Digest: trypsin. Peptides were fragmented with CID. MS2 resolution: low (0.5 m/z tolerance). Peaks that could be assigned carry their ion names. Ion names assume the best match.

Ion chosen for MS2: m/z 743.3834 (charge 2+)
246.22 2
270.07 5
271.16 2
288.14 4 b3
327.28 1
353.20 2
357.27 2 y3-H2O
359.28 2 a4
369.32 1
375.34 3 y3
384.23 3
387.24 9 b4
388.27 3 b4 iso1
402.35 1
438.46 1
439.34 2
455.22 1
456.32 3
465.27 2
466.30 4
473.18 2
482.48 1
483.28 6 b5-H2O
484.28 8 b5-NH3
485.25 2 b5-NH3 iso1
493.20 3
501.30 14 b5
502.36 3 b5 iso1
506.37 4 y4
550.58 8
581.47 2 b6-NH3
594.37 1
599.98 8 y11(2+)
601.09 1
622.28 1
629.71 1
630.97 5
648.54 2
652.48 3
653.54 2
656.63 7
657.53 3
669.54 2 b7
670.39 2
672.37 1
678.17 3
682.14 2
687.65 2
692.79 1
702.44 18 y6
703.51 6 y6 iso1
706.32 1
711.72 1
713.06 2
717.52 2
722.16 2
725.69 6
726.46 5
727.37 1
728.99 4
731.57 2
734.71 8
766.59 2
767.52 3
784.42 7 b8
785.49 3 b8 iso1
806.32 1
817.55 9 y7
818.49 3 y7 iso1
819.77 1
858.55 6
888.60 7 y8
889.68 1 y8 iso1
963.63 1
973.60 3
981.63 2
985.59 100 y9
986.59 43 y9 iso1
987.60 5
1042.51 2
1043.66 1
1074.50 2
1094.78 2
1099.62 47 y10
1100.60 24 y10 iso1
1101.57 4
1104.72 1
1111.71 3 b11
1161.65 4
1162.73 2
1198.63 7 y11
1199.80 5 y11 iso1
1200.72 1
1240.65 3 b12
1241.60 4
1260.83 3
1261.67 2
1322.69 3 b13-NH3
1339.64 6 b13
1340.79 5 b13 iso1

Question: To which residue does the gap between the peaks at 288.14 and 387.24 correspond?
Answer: Delta = 99.10; match: valine (V) (residue mass 99.07).

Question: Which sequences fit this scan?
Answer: SSIVNPADPVMEVK (99%)

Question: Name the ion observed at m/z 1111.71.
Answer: m/z 1111.71 is identified as b11, representing the first 11 residues (SSIVNPADPVM), charge 1+.

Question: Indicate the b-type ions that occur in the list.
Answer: b3, b4, b5, b7, b8, b11, b12 and b13.